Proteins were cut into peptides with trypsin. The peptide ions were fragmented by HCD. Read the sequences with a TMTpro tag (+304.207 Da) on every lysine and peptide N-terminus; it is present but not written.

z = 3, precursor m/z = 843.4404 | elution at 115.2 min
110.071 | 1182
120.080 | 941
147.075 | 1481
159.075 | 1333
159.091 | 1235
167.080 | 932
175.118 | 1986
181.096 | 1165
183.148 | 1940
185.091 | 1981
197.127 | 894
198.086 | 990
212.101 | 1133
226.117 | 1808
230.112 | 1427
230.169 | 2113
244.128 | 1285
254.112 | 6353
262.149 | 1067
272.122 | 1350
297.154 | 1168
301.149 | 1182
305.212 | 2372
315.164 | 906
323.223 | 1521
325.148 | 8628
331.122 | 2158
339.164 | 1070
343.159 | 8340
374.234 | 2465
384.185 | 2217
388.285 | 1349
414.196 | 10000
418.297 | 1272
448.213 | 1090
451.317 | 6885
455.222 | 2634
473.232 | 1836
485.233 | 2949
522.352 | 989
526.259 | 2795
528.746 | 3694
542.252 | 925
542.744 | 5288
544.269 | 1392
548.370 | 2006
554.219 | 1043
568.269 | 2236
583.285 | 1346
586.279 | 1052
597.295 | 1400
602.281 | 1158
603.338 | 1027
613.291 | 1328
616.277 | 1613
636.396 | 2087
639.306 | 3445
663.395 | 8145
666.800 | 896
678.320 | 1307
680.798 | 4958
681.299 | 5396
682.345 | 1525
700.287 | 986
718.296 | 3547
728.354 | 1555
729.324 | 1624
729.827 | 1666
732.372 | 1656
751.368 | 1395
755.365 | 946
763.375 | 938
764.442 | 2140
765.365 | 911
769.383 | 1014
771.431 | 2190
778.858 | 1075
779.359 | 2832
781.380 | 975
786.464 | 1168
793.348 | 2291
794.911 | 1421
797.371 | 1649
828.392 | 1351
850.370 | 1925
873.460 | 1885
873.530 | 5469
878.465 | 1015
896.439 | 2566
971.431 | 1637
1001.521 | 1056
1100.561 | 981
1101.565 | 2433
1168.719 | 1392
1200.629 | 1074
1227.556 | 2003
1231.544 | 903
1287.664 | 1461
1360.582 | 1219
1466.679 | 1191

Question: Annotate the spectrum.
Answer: y1 at 451.317; y3 at 663.395; y5 at 873.530; y8 at 1168.719; b3 at 678.320; b4 at 793.348; b5 at 850.370; b7++ at 542.744; b8 at 1231.544; b8++ at 616.277; b9 at 1360.582; b9++ at 680.798; b10++ at 729.324; b11++ at 778.858; b12++ at 828.392; int. FEPV at 473.232; Imm-H at 110.071; Imm-F at 120.080; cleaved tag at 305.212; b9++ M+1 at 681.299; b10++ M+1 at 729.827

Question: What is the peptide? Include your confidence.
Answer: EEDDGPHFEPVVPLPDK
Posterior probability: 0.99

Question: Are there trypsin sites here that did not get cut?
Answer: No site was missed.

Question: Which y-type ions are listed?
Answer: y1, y3, y5 and y8.

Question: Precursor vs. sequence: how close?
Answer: That is an error of -3.9 ppm, since the calculated m/z is 843.4437.